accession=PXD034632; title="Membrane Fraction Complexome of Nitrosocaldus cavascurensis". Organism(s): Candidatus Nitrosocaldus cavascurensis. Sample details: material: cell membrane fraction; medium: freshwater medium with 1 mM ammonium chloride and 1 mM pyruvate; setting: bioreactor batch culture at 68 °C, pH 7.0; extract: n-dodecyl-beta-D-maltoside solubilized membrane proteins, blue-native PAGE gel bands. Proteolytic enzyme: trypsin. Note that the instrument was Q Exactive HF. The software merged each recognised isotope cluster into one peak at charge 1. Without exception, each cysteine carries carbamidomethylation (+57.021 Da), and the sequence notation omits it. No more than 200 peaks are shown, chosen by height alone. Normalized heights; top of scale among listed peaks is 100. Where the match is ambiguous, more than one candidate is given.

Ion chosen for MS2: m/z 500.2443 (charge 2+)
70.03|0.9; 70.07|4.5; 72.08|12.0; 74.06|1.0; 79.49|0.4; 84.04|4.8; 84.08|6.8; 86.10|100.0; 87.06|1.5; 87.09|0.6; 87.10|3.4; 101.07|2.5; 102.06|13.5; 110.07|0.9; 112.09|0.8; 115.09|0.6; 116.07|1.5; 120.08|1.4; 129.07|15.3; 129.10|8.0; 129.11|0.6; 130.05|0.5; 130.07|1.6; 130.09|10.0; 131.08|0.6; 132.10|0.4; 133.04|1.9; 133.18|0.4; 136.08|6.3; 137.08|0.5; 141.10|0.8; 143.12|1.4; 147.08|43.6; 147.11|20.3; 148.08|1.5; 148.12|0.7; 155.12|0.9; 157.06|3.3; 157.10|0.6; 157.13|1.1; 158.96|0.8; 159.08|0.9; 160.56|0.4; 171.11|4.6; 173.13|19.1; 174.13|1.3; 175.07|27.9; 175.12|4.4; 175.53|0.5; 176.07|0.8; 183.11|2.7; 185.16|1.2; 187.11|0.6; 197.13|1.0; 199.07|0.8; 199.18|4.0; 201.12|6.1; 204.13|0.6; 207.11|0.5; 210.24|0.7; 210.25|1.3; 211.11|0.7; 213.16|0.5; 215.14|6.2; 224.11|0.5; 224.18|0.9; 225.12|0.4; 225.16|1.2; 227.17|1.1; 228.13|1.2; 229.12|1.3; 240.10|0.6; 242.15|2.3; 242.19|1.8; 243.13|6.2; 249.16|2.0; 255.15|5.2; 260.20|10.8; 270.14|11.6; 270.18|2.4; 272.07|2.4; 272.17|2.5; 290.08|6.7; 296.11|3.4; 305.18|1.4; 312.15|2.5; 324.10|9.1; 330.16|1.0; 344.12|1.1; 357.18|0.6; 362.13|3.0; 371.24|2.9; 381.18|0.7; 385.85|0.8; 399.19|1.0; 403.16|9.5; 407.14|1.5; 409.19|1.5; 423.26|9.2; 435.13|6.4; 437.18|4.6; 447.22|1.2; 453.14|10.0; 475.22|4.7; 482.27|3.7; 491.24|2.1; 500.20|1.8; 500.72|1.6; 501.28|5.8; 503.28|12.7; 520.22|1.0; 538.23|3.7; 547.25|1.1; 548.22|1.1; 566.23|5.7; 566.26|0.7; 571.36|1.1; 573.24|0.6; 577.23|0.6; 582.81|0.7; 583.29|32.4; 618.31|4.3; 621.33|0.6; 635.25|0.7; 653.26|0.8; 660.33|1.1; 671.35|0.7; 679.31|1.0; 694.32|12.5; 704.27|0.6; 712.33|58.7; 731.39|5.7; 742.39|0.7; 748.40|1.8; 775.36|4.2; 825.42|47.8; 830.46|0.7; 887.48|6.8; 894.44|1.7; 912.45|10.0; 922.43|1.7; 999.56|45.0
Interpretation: SSLECYIK [almost certain]
Mods: only the fixed ones; Bond coverage: 7 of 7; Protein match: DUF432 domain-containing protein (NCAV_1319, A0A2K5AS74); Position in protein: 99-106; Observed mass: 998.474 Da
Matched peaks:
86.10 → immonium L/I
712.33 → y5
825.42 → y6
147.08 → a2
583.29 → y4
175.07 → b2
147.11 → y1
173.13 → internal SL-CO
102.06 → immonium E
694.32 → y5-H2O
270.14 → b3-H2O
260.20 → y2
453.14 → internal ECY
912.45 → y7
130.09 → y1-NH3
403.16 → internal LEC
423.26 → y3
324.10 → internal CY
129.10 → y1-H2O
84.08 → immonium K-NH3
290.08 → internal EC
435.13 → internal ECY-H2O
136.08 → immonium Y
243.13 → internal LE
215.14 → internal LE-CO
201.12 → internal SL
566.23 → internal LECY
84.04 → immonium E-H2O
437.18 → internal CYI
296.11 → internal CY-CO
87.10 → immonium L/I isotope
157.06 → b2-H2O
183.11 → internal SL-H2O
312.15 → internal SLE-H2O
272.07 → internal EC-H2O
491.24 → precursor-H2O^2
133.04 → immonium C(cam)
242.19 → y2-H2O
894.44 → y7-H2O
148.08 → a2 isotope
174.13 → internal SL-CO isotope
399.19 → b4-H2O
330.16 → internal SLE
176.07 → b2 isotope
148.12 → y1 isotope
566.26 → y4-NH3
577.23 → b5
137.08 → immonium Y isotope
225.12 → internal LE-H2O